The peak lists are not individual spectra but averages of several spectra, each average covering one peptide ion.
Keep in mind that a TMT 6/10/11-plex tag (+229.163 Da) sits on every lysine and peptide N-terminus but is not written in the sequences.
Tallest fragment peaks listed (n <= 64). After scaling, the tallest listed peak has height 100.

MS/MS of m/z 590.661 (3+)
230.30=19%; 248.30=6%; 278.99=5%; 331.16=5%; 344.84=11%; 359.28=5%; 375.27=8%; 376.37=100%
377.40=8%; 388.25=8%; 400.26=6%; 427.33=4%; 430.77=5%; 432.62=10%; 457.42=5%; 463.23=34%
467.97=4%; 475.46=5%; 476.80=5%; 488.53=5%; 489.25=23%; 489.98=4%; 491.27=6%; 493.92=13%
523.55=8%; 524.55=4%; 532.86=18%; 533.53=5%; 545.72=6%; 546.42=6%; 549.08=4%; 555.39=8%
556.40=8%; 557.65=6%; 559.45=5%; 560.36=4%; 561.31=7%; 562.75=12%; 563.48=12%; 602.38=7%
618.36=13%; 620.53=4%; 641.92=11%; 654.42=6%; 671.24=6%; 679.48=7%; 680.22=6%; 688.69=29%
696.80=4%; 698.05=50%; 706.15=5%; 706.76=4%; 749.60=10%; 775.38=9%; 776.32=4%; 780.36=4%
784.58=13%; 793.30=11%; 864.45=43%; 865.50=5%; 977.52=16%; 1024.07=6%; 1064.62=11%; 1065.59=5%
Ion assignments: 376.37 is y1, 698.05 is b11++, 864.45 is b6, 463.23 is y2, 489.25 is b7++, 532.86 is b8++, 977.52 is b7, 1064.62 is b8, 793.30 is y5, 432.62 is b6++, 749.60 is b5, 775.38 is y5-H2O, 377.40 is y1 13C, 375.27 is b5++, 602.38 is b4, 400.26 is b2, 654.42 is b10++, 865.50 is b6 13C, 1065.59 is b8 13C, 776.32 is y5-H2O 13C
Candidates, best first: {"VATTFDLSDQSK": 0.98}
Chemical formula: C72[13C]8H130N16[15N]2O26 | Intensity explained: 55% | Residues whose order the peaks leave open: V1-A2, D9-Q10

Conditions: The sample originates from Zea mays. Fragmentation technique: CID. The fragment scans are low resolution (about ±0.5 m/z).